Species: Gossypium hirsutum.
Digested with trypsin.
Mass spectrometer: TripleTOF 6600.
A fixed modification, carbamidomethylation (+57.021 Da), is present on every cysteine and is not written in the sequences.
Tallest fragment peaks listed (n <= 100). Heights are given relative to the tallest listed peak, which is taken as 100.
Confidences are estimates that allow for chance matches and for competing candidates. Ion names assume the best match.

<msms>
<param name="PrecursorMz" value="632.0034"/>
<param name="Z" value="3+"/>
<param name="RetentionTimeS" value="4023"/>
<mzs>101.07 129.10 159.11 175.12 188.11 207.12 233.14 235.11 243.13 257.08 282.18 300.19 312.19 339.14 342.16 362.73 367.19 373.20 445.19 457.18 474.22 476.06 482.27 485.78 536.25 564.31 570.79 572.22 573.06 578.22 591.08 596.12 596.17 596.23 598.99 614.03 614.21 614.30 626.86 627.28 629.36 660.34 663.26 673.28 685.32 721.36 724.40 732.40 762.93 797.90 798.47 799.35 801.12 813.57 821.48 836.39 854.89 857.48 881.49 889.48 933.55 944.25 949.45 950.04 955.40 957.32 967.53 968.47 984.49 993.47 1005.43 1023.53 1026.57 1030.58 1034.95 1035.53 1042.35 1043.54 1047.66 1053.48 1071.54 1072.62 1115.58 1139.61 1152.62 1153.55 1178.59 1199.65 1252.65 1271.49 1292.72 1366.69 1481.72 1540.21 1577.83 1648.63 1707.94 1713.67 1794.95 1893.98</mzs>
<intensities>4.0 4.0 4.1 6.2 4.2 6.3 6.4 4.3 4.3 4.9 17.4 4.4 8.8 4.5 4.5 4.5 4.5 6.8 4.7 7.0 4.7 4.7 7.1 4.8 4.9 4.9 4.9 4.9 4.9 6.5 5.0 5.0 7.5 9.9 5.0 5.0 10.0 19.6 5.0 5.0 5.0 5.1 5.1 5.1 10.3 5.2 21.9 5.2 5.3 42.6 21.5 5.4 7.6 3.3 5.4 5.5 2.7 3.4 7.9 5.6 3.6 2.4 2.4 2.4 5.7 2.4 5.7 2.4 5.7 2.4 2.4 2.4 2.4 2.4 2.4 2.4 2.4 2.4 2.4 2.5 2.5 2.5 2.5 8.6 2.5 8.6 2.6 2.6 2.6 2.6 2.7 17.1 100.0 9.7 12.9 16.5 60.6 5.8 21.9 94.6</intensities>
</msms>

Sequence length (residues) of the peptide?
17 amino acid residues.

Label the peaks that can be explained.
y4 (482.27), y6 +IE (724.40), y11 (1252.65), y12 +N (1366.69), y13 +D (1481.72), y14(2+) +I (797.90), y16 +SI (1794.95), b3 +VSI (300.19), b9 (984.49), b10 +S (1071.54), b3-H2O (282.18), b11-NH3 (1153.55), a2 (159.11), prec (1893.98)

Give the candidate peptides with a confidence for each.
VSIIDNLDNSVIEAVHR [98%]

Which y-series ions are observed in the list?
y4, y6, y11, y12, y13, y14 and y16.

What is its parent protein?
UDP-glucose 4-epimerase (LOC107936375, A0A1U8MCK5), residues 32 to 48.